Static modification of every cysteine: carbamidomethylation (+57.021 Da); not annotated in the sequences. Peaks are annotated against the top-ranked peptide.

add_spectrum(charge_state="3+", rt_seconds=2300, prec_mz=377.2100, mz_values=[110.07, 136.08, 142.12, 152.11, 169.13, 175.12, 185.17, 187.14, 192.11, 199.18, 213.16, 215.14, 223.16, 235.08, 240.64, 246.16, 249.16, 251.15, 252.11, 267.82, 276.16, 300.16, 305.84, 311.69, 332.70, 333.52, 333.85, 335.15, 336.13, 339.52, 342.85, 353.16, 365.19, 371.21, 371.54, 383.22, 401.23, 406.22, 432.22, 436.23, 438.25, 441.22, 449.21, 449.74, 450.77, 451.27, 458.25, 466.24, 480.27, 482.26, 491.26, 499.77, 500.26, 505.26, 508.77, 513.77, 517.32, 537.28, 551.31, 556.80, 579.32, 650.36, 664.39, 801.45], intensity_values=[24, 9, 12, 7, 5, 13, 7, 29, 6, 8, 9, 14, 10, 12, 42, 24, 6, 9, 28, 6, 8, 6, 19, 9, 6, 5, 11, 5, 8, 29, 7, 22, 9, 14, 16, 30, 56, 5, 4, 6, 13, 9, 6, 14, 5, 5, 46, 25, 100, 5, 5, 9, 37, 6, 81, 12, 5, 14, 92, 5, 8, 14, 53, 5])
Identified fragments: {"H immonium": 110.07, "y1+": 175.12, "a2+": 187.14, "y3++": 192.11, "b2+": 215.14, "int HI-CO": 223.16, "y4++": 240.64, "y2+": 246.16, "int HI": 251.15, "int NH": 252.11, "y7+++": 267.82, "y8+++": 305.84, "y6++": 332.70, "int TNH-H2O": 335.15, "y9+++": 339.52, "int TNH": 353.16, "int NHI": 365.19, "parent-H2O+++": 371.21, "parent-NH3+++": 371.54, "y3+": 383.22, "y7++": 401.23, "int NHIA": 436.23, "a4+": 438.25, "b4-NH3+": 449.21, "y8-NH3++": 449.74, "y8++": 458.25, "b4+": 466.24, "y4+": 480.27, "y9-H2O++": 499.77, "y9-NH3++": 500.26, "y9++": 508.77, "y5+": 551.31, "b5+": 579.32, "b6+": 650.36, "y6+": 664.39, "y7+": 801.45}
Best hit: LTNHIAPHAR
How sure: probable
Molecular formula: C49H80N18O13
Matched intensity: 81%
Cleavages seen: 9 of 9
From protein: DNA-binding protein Ikaros (IKZF1, Q13422)
Residues: 414-423
Protein's organism: Homo sapiens

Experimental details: Sample from Homo sapiens. MS/MS fragmentation: HCD.